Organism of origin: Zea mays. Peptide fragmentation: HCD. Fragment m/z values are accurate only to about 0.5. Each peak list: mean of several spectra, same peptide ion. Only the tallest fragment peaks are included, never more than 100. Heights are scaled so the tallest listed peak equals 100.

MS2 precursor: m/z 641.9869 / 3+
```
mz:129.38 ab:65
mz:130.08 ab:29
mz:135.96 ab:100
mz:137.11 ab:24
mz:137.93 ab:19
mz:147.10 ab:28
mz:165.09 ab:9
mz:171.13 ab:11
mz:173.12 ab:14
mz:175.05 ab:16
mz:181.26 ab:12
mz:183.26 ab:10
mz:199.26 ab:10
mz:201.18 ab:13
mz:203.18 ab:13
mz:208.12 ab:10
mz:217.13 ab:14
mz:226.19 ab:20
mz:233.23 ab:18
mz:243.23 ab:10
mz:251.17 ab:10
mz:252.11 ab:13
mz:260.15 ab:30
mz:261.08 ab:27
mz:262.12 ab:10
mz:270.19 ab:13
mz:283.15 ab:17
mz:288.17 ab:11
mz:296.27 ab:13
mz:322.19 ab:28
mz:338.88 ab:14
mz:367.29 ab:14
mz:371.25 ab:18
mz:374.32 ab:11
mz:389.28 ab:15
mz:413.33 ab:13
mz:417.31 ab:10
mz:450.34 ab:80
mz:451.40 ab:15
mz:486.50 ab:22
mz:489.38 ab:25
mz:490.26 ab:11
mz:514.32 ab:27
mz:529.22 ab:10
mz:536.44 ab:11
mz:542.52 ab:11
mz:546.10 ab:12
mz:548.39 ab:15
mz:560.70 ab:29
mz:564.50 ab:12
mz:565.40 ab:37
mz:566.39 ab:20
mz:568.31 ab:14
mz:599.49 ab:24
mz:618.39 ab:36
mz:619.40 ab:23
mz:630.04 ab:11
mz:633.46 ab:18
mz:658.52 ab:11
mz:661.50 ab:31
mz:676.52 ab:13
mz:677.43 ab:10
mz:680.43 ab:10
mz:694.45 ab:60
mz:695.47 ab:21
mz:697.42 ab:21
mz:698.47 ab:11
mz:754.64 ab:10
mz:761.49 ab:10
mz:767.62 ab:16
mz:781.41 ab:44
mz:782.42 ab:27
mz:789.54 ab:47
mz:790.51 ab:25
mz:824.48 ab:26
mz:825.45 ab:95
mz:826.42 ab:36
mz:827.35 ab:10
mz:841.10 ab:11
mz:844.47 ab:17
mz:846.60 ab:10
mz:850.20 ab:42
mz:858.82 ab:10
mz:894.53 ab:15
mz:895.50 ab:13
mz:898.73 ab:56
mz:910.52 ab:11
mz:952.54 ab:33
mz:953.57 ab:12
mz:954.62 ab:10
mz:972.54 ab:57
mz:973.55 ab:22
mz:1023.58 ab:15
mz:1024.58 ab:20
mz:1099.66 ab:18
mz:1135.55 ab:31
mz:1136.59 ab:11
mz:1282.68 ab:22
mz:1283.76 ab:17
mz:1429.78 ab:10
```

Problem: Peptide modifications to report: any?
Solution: No reportable modification.

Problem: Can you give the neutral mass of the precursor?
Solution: Evaluating 3 × (m/z − 1.00728) gives 1922.939 Da.

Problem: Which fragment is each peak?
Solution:
mz,ion
135.96,imm. Y
825.45,y6
450.34,y3
694.45,y5
972.54,y7
898.73,y14(2+)
789.54,b7
850.20,y13(2+)
565.40,y4
826.42,y6 13C
952.54,b8
1135.55,y8
147.10,y1
790.51,b7 13C
1282.68,y9
973.55,y7 13C
695.47,y5 13C
226.19,b2
1099.66,b9
1283.76,y9 13C
451.40,y3 13C
568.31,y8(2+)
413.33,y6(2+)
953.57,b8 13C
1136.59,y8 13C
680.43,b11(2+)
1429.78,y10

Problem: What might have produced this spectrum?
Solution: KPPTAFFYFMEDFRK - 99%

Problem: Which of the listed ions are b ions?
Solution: b2, b7, b8, b9 and b11.

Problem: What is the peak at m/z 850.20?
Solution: Ion y13(2+) is the peak at m/z 850.20: the last 13 residues (PTAFFYFMEDFRK), charge 2+.